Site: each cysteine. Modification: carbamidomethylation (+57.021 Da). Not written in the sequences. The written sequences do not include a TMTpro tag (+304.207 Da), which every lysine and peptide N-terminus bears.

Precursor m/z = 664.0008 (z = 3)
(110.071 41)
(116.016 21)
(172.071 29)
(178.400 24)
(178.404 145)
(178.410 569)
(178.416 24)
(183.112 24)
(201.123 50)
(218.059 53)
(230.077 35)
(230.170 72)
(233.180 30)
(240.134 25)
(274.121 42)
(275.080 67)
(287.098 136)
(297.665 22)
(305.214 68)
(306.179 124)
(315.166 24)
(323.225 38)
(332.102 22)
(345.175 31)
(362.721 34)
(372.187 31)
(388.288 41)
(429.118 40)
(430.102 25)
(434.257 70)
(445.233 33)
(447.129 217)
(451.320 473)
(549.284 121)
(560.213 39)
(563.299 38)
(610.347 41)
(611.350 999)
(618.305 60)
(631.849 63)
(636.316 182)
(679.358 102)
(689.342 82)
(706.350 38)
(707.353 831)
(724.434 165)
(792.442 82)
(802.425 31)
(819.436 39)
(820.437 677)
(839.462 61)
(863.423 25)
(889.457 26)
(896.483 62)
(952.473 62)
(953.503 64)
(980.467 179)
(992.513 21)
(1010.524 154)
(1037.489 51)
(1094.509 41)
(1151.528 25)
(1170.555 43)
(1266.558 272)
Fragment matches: y_1 (451.320), y_2 (611.350), y_2²⁺ (306.179), y_3 (724.434), y_3²⁺ (362.721), y_4 (839.462), y_5 (896.483), y_6 (953.503), y_7 (1010.524), y_8 (1170.555), b_1 (434.257), b_2 (549.284), b_3 (636.316), b_4 (707.353), b_5 (820.437), b_6 (980.467), b_7 (1037.489), b_8 (1094.509), b_9 (1151.528), b_10 (1266.558), y_2-NH3²⁺ (297.665), y_7-H2O (992.513), b_3-H2O (618.305), b_4-H2O (689.342), b_5-H2O (802.425), a_4 (679.358), a_5 (792.442), a_6 (952.473), GGG internal (172.071), CG internal (218.059), GGD internal (230.077), LC internal (274.121), CGG internal (275.080), GGGD internal (287.098), CGGG internal (332.102), tag ion (305.214)
Shortlist:
1. EDSALCGGGDICK	high, 99%
Mass error: +0.7 ppm | Protein match: Pericentrin (PCNT, O95613) | Organism: Homo sapiens | Observed mass: 1988.981 Da

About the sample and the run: Organism of origin: Homo sapiens. Experimental condition: strain: HCT116; material: cell lysate; extract: soluble fraction after 48-58 °C heat gradient; multiplexed treatments: water control, O-acetyl-ADP-ribose, ADP-ribose, nicotinamide, NAD, AMP (1 mM each). The digest was prepared with trypsin. Measured on Orbitrap Fusion Lumos (HCD).